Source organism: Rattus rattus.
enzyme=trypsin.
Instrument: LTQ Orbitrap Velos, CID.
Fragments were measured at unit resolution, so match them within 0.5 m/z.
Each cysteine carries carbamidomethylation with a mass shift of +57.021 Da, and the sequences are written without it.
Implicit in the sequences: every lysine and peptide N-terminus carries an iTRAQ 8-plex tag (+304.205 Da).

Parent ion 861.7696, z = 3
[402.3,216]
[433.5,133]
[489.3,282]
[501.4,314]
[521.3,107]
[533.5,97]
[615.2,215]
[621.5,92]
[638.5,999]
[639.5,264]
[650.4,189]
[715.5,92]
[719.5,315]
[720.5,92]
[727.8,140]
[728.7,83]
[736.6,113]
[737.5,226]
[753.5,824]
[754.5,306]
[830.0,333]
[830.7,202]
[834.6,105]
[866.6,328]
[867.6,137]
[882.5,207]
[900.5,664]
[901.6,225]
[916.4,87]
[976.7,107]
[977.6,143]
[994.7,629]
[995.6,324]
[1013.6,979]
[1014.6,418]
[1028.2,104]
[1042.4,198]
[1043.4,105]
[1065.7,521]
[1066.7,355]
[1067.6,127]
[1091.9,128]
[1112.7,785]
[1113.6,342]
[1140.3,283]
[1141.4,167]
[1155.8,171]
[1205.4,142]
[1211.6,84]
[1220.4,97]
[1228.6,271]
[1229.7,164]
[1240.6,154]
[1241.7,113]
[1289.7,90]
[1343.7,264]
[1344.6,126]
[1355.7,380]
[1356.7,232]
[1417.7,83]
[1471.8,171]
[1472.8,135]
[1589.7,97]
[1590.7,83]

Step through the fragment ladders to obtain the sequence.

Neutral mass 2582.287 Da (precursor m/z 861.7696, 3+).

y series, C-terminal end first, starting from the mass of water plus a proton (19.018):
y? 402.3: +383.3 = a gap, not read here
y? 501.4: +99.1 = V
y? 638.5: +137.1 = H
y? 753.5: +115.0 = D
y? 866.6: +113.1 = L/I
y? 994.7: +128.1 = Q
y? 1065.7: +71.0 = A
y? 1228.6: +162.9 = Y
y? 1343.7: +115.1 = D
y? 1471.8: +128.1 = Q
The whole peptide (MH+) lies 1111.5 above the last y ion, matching a gap, not read here

b ions, from the N-terminus, starting at a proton (1.007):
b2 521.3: +520.3 = a gap, perhaps D + T, or E + S, after taking off the terminal +304.21
b3 650.4: +129.1 = E
b4 737.5: +87.1 = S
b5 900.5: +163.0 = Y
b6 1013.6: +113.1 = L/I
b7 1112.7: +99.1 = V
b8 1240.6: +127.9 = Q
b9 1355.7: +115.1 = D
b11 1589.7: +234.0 = a gap, perhaps A + Y, or F + S, or H + P, or M(+15.99) + S

The steps fix [gap 520.3]ESYLVQDYAQLDHV[gap 383.3], where a mass stands for residues that they leave open. L stands for leucine or isoleucine, which have the same mass.

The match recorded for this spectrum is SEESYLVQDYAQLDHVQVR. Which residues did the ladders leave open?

(itraq8)-SE accounts for the 520.3 gap (calc. 520.280).
QVR accounts for the 383.3 gap (calc. 383.228).
Whole peptide: calculated 2582.292 Da, measured 2582.287.

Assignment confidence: 0.99
Assignments: {"402.3": "y3", "501.4": "y4", "521.3": "b2", "533.5": "y9 2+", "615.2": "y10 2+", "621.5": "y5-NH3", "638.5": "y5", "639.5": "y5 M+1", "650.4": "b3", "719.5": "b4-H2O", "720.5": "b4-H2O M+1", "736.6": "y12 2+", "737.5": "b4", "753.5": "y6", "754.5": "y6 M+1", "866.6": "y7", "867.6": "y7 M+1", "882.5": "b5-H2O", "900.5": "b5", "901.6": "b5 M+1", "976.7": "y8-H2O", "977.6": "y8-NH3", "994.7": "y8", "995.6": "y8 M+1", "1013.6": "b6", "1014.6": "b6 M+1", "1042.4": "b15 2+", "1065.7": "y9", "1066.7": "y9 M+1", "1091.9": "b16 2+", "1112.7": "b7", "1113.6": "b7 M+1", "1155.8": "b17 2+", "1205.4": "b18 2+", "1228.6": "y10", "1229.7": "y10 M+1", "1240.6": "b8", "1241.7": "b8 M+1", "1343.7": "y11", "1344.6": "y11 M+1", "1355.7": "b9", "1356.7": "b9 M+1", "1471.8": "y12", "1472.8": "y12 M+1", "1589.7": "b11", "1590.7": "b11 M+1"}